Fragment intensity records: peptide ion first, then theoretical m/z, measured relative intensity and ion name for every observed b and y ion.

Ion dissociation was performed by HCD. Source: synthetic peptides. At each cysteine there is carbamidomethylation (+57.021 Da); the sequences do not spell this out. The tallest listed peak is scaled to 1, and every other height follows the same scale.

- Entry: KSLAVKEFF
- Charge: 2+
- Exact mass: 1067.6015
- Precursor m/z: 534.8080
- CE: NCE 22
940.514 = 1.000 y8
452.269 = 0.790 b8^2
499.324 = 0.596 b5
313.155 = 0.480 y2
570.292 = 0.423 y4
853.482 = 0.301 y7
166.086 = 0.277 y1
740.398 = 0.258 y6
756.461 = 0.230 b7
216.134 = 0.229 b2
669.361 = 0.208 y5
400.255 = 0.153 b4
627.419 = 0.147 b6
903.530 = 0.102 b8
329.218 = 0.097 b3
442.197 = 0.049 y3
378.734 = 0.036 b7^2
427.245 = 0.027 y7^2
470.761 = 0.021 y8^2
END

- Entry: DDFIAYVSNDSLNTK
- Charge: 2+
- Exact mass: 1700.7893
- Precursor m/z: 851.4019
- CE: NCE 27
378.130 = 1.000 b3
878.421 = 0.848 y8
1211.590 = 0.830 y11
1140.553 = 0.723 y10
977.490 = 0.602 y9
491.214 = 0.355 b4
562.251 = 0.350 b5
725.314 = 0.205 b6
791.389 = 0.165 y7
362.203 = 0.147 y3
231.061 = 0.097 b2
824.383 = 0.082 b7
1324.674 = 0.082 y12
248.160 = 0.075 y2
677.346 = 0.069 y6
562.320 = 0.068 y5
475.287 = 0.050 y4
147.113 = 0.030 y1
911.415 = 0.014 b8
570.780 = 0.013 y10^2
662.841 = 0.012 y12^2
489.249 = 0.009 y9^2
1471.743 = 0.007 y13
736.375 = 0.005 y13^2
1227.516 = 0.005 b11
606.299 = 0.004 y11^2
END

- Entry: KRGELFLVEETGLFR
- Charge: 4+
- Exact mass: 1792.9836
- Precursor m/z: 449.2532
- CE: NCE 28
492.293 = 1.000 y4
422.756 = 0.556 b7^2
322.187 = 0.556 y2
472.290 = 0.532 b8^2
536.811 = 0.517 b9^2
593.341 = 0.465 y5
601.332 = 0.365 b10^2
435.271 = 0.277 y3
722.383 = 0.142 y6
297.174 = 0.140 y5^2
366.214 = 0.129 b6^2
844.504 = 0.111 b7
175.119 = 0.090 y1
731.420 = 0.076 b6
584.352 = 0.056 b5
680.367 = 0.050 b12^2
851.426 = 0.042 y7
218.139 = 0.042 y3^2
943.572 = 0.036 b8
434.907 = 0.032 b11^3
292.679 = 0.028 b5^2
471.267 = 0.028 b4
246.650 = 0.024 y4^2
651.856 = 0.019 b11^2
1072.615 = 0.015 b9
662.369 = 0.014 y11^2
358.210 = 0.013 b9^3
285.203 = 0.011 b2
236.137 = 0.005 b4^2
161.597 = 0.004 y2^2
143.105 = 0.004 b2^2
END

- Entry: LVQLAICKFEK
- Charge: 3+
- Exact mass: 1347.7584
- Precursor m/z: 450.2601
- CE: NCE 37
711.349 = 1.000 y5
895.471 = 0.748 y7
423.224 = 0.616 y3
147.113 = 0.553 y1
551.319 = 0.450 y4
824.433 = 0.445 y6
213.160 = 0.290 b2
341.218 = 0.232 b3
1008.555 = 0.225 y8
276.155 = 0.171 y2
412.720 = 0.156 y6^2
448.239 = 0.131 y7^2
356.178 = 0.110 y5^2
504.781 = 0.052 y8^2
END

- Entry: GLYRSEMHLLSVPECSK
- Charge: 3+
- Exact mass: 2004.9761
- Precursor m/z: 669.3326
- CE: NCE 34
620.271 = 1.000 y5
487.729 = 0.841 b8^2
837.392 = 0.662 b7
544.271 = 0.382 b9^2
974.451 = 0.279 b8
394.175 = 0.266 y3
706.352 = 0.246 b6
806.371 = 0.228 y7
919.455 = 0.191 y8
147.113 = 0.146 y1
171.113 = 0.134 b2
600.813 = 0.125 b10^2
644.329 = 0.120 b11^2
719.339 = 0.105 y6
234.145 = 0.086 y2
1032.539 = 0.085 y9
523.218 = 0.052 y4
693.864 = 0.030 b12^2
585.303 = 0.030 y10^2
1386.720 = 0.026 b12
1087.535 = 0.022 b9
310.639 = 0.020 y5^2
577.309 = 0.019 b5
490.277 = 0.016 b4
886.927 = 0.015 b15^2
END

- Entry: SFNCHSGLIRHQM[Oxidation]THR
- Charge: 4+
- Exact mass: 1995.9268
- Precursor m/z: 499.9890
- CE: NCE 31
207.116 = 1.000 y3^2
588.283 = 0.372 y14^3
676.354 = 0.298 y11^2
744.884 = 0.198 y12^2
637.306 = 0.146 y15^3
550.268 = 0.138 y13^3
175.119 = 0.133 y1
496.925 = 0.121 y12^3
632.838 = 0.116 y10^2
491.243 = 0.111 y7^2
235.108 = 0.073 b2
547.785 = 0.057 y8^2
824.899 = 0.029 y13^2
451.239 = 0.027 y11^3
825.378 = 0.020 y6
END